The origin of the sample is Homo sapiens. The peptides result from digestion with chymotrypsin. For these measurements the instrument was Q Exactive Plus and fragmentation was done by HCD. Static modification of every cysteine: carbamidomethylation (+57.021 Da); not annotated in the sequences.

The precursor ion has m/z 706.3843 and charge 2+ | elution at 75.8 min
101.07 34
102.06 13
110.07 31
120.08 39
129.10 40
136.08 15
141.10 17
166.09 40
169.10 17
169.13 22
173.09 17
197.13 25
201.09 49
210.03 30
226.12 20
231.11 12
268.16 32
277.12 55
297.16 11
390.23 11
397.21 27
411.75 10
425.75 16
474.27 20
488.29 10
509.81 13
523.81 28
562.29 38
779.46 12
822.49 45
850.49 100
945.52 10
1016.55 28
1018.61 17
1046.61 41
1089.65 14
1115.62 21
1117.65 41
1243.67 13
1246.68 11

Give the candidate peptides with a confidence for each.
APQVAARGVPVAEF - 0.99

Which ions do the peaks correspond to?
166.09 y1
562.29 y5
945.52 y9
1016.55 y10
1115.62 y11
1243.67 y12
169.10 b2
297.16 b3
850.49 b9
425.75 b9^2
474.27 b10^2
1046.61 b11
523.81 b11^2
1117.65 b12
1246.68 b13
277.12 y2-H2O
141.10 a2
822.49 a9
1018.61 a11
1089.65 a12
169.13 VP-CO internal
173.09 AE-CO internal
197.13 VP internal
201.09 AE internal
226.12 PQ internal
268.16 PVA internal
397.21 PVAE internal
101.07 Imm-Q
102.06 Imm-E
120.08 Imm-F